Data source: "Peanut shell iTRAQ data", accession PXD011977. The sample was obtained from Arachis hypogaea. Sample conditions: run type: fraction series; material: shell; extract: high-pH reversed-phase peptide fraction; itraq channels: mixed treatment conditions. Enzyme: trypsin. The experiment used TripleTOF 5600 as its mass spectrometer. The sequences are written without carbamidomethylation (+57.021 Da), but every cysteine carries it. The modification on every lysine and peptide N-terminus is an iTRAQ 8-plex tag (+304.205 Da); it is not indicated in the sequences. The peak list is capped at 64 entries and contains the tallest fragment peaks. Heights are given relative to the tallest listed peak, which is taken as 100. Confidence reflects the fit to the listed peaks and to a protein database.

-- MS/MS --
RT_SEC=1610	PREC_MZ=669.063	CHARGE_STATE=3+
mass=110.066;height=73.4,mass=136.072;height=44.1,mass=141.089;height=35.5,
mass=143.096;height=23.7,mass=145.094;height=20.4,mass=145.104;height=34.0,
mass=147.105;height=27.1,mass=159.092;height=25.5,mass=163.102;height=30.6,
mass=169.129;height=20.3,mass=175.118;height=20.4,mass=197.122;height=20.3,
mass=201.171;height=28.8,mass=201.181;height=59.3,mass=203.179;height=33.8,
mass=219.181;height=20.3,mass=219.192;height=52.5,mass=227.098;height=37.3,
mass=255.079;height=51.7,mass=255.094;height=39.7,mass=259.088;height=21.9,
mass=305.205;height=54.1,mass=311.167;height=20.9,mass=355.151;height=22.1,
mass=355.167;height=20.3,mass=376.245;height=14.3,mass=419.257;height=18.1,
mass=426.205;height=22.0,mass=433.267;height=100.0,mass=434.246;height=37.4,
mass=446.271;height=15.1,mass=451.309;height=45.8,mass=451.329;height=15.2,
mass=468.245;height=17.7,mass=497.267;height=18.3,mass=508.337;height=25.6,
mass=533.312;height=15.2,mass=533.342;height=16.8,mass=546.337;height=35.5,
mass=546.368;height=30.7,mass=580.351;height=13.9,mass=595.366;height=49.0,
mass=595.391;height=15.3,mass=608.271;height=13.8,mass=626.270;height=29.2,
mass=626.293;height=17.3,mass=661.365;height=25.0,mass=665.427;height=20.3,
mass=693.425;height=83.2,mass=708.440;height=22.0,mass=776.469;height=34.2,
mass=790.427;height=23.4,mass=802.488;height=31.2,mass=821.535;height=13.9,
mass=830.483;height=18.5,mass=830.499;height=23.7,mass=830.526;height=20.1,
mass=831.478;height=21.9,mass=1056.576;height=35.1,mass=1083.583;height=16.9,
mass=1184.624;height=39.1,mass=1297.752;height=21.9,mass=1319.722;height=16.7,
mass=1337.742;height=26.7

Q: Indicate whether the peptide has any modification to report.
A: Modifications to report: none.

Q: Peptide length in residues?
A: 12 residues long.

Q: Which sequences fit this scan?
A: QLFHPEQLISGK (99%)

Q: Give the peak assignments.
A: 451.309 (y1), 508.337 (y2), 595.366 (y3), 708.440 (y4), 821.535 (y5), 433.267 (b1), 693.425 (b3), 830.483 (b4), 1056.576 (b6), 1184.624 (b7), 665.427 (a3), 802.488 (a4), 468.245 (internal PEQL)

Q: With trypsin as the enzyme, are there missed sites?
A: No site was missed.

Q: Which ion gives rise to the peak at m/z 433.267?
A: The annotation at m/z 433.267 is b1, which stands for the first residue (Q), charge 1+.

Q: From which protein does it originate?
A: Tubulin alpha chain (Ahy_A06g029215, A0A445CSS4), residues 85 to 96 (not unique: other genes encoding it, 4).

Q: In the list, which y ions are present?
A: y1, y2, y3, y4 and y5.